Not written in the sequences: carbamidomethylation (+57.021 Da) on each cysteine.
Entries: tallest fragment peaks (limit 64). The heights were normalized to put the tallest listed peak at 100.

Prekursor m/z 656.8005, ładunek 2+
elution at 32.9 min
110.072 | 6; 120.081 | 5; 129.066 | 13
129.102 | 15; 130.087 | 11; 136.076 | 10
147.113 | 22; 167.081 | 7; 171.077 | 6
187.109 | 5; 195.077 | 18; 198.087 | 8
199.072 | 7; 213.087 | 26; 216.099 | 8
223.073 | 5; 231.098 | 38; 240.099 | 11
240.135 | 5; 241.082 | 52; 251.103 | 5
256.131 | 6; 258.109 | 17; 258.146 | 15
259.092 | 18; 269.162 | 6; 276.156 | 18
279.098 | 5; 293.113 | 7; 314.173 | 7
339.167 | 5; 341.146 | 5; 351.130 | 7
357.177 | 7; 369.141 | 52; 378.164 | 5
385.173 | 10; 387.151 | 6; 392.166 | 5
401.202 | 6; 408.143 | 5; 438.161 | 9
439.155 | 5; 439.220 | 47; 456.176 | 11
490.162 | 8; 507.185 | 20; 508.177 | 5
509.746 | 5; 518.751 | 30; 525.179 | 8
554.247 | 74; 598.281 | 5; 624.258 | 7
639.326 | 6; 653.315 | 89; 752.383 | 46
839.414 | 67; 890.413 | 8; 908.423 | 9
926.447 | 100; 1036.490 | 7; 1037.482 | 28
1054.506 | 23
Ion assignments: {"y1 +K": 147.11, "y2 +E": 276.16, "y3 +Y": 439.22, "y4 +D": 554.25, "y5 +V": 653.32, "y6 +V": 752.38, "y7 +S": 839.41, "y8 +S": 926.45, "y9 +Q": 1054.51, "b2 +EE": 259.09, "b3 +Q": 387.15, "y1-H2O": 129.10, "y1-NH3": 130.09, "y2-H2O": 258.15, "y9-H2O": 1036.49, "y9-NH3": 1037.48, "y9-H2O 2+": 518.75, "b2-H2O": 241.08, "b3-H2O": 369.14, "b4-H2O": 456.18, "a2": 231.10, "internal-SV": 187.11, "internal-QS-H2O": 198.09, "internal-QS": 216.10, "internal-EQ-H2O": 240.10, "internal-DY-CO": 251.10, "internal-EQ": 258.11, "internal-DY": 279.10, "internal-YE": 293.11, "internal-VVD": 314.17, "internal-VDY": 378.16, "internal-SVVD": 401.20, "internal-DYE": 408.14, "immonium Y": 136.08}
Candidate: EEQSSVVDYEK
Probability: 0.99
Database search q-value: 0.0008
Organism: Danio rerio
Stretches of unproven order: none

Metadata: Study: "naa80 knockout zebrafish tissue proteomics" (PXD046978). The analysed material came from Danio rerio. Sample conditions: material: gut; genotype: wild type. The sample was digested using trypsin. Instrument: Orbitrap Exploris 480; fragmentation: HCD.